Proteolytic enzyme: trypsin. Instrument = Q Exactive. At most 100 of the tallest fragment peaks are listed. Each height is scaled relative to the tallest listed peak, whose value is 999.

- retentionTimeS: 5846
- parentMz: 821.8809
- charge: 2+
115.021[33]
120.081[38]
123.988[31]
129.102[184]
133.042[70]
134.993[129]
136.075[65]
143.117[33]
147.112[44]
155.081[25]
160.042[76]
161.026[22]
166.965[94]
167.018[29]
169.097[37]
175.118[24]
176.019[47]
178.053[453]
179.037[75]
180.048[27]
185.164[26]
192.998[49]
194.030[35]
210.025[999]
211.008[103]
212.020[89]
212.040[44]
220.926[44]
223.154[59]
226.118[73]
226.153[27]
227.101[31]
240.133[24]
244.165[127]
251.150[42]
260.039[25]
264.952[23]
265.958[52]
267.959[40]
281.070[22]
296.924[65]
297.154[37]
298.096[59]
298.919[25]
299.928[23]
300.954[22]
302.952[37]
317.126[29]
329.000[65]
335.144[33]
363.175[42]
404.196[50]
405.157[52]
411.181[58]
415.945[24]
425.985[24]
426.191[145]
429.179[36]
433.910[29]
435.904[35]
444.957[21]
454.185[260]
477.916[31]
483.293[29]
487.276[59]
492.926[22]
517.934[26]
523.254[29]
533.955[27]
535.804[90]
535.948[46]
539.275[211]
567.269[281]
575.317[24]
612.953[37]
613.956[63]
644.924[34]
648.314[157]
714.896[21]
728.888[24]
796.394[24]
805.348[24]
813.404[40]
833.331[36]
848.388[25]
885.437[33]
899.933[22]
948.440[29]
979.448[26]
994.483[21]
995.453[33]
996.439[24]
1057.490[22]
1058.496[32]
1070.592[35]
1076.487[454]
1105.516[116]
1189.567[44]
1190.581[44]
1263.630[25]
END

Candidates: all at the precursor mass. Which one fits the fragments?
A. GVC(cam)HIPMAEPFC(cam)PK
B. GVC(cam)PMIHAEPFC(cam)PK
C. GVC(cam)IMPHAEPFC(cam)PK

Option A.

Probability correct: 99%
Fragment assignments:
120.081: imm. F
129.102: a2
133.042: imm. C(cam)
147.112: y1
226.153: y2-H2O
244.165: y2
317.126: b3
404.196: y3
405.157: int. PFC(cam)
411.181: int. C(cam)HI
426.191: a4
429.179: int. PMAE
454.185: b4
539.275: a5
567.269: b5
648.314: y5
848.388: y7
1076.487: y9
1189.567: y10
1190.581: y10 isotope